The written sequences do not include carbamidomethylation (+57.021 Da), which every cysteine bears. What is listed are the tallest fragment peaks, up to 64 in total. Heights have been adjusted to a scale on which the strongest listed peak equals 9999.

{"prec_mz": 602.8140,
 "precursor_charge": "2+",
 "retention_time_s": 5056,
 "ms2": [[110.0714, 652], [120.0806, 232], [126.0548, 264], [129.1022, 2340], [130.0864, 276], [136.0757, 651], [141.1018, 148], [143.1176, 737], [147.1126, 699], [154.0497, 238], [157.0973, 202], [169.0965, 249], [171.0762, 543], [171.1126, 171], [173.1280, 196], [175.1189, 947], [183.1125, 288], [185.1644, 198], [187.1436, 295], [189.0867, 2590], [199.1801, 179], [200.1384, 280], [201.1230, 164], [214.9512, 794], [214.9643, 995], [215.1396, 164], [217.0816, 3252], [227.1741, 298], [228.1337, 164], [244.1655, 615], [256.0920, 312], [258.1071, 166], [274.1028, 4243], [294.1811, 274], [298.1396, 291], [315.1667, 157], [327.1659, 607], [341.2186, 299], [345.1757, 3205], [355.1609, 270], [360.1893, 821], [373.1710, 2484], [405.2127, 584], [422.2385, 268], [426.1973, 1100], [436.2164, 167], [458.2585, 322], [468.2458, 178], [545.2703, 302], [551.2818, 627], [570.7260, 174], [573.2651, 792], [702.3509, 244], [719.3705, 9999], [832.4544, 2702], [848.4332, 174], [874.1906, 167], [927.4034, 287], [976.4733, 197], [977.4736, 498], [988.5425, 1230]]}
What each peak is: [(147.1126, "y1 +K"), (294.1811, "y2 +F"), (422.2385, "y3 +Q"), (551.2818, "y4 +E"), (719.3705, "y6 +PA"), (360.1893, "y6²⁺"), (832.4544, "y7 +I"), (988.5425, "y9 +GV"), (217.0816, "b2 +SE"), (274.1028, "b3 +G"), (373.1710, "b4 +V"), (129.1022, "y1-H2O"), (130.0864, "y1-NH3"), (405.2127, "y3-NH3"), (702.3509, "y6-NH3"), (256.0920, "b3-H2O"), (355.1609, "b4-H2O"), (468.2458, "b5-H2O"), (189.0867, "a2"), (345.1757, "a4"), (141.1018, "int(PA-CO)"), (157.0973, "int(GV)"), (169.0965, "int(PA)"), (258.1071, "int(EQ)"), (298.1396, "int(PAE)"), (426.1973, "int(PAEQ)"), (573.2651, "int(PAEQF)"), (120.0806, "imm(F)")]
Potential peptides:
#1 SEGVIPAEQFK (prob. 0.99)
PTMs: none | Bonds covered: 8 of 10 | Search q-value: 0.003 | Precursor neutral mass: 1203.613 Da | Residues whose order the peaks leave open: S1-E2, P6-A7

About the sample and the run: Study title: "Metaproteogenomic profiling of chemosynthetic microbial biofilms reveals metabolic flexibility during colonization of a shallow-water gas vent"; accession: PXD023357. enzyme=trypsin.